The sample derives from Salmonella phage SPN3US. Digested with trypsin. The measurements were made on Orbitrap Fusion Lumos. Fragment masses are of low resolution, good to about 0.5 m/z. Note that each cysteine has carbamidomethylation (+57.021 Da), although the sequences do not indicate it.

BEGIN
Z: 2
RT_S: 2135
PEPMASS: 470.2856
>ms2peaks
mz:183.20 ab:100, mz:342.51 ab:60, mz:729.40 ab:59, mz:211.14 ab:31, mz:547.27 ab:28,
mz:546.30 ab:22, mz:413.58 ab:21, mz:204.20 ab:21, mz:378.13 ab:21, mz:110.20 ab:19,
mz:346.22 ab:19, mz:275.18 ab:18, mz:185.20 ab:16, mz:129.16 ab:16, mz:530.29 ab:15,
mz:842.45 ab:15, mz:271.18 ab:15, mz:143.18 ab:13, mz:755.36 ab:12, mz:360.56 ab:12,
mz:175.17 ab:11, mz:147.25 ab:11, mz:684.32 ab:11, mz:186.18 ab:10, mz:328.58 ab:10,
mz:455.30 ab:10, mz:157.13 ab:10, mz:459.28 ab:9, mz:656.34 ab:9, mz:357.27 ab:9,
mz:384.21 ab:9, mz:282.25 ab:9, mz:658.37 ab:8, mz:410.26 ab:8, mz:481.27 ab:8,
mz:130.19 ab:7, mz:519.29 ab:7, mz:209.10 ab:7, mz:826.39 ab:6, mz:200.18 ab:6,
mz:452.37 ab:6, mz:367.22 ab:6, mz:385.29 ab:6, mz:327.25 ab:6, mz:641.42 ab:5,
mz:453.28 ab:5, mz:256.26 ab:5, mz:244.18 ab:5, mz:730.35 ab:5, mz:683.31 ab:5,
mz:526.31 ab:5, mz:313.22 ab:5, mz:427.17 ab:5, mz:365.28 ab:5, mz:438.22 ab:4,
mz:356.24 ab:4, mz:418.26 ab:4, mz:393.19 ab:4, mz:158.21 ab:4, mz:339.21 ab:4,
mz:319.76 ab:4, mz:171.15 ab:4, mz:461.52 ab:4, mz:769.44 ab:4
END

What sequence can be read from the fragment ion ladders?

The neutral mass is 938.557 Da for the 2+ precursor at m/z 470.2856.

y ions, from the C-terminus, starting at water plus a proton (19.018):
y1 147.25: +128.23 = K/Q
y2 204.20: +56.95 = G
y3 275.18: +70.98 = A
y4 346.22: +71.04 = A
y5 459.28: +113.06 = L/I
y6 530.29: +71.01 = A
y7 658.37: +128.08 = K/Q
y8 729.40: +71.03 = A
y9 842.45: +113.05 = L/I
Final y -> MH+: 97.11 = P

From the N-terminus, the b series, with one proton (1.007) as its origin:
b2 211.14: +210.13 = a mass that would fit L/I + P
b3 282.25: +71.11 = A
b4 410.26: +128.01 = K/Q
b5 481.27: +71.01 = A

Assigned peptide PIAQALAAGK, theoretical mass 938.555 Da. The steps do not tell L from I or K from Q, so the letters chosen there are not shown by the ladders.

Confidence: 0.99
Ion assignments:
* 147.25 = y1+
* 204.20 = y2+
* 275.18 = y3+
* 346.22 = y4+
* 459.28 = y5+
* 530.29 = y6+
* 658.37 = y7+
* 729.40 = y8+
* 365.28 = y8++
* 842.45 = y9+
* 211.14 = b2+
* 282.25 = b3+
* 410.26 = b4+
* 481.27 = b5+
* 641.42 = y7-NH3+
* 393.19 = b4-NH3+
* 183.20 = a2+
* 730.35 = y8+ 13C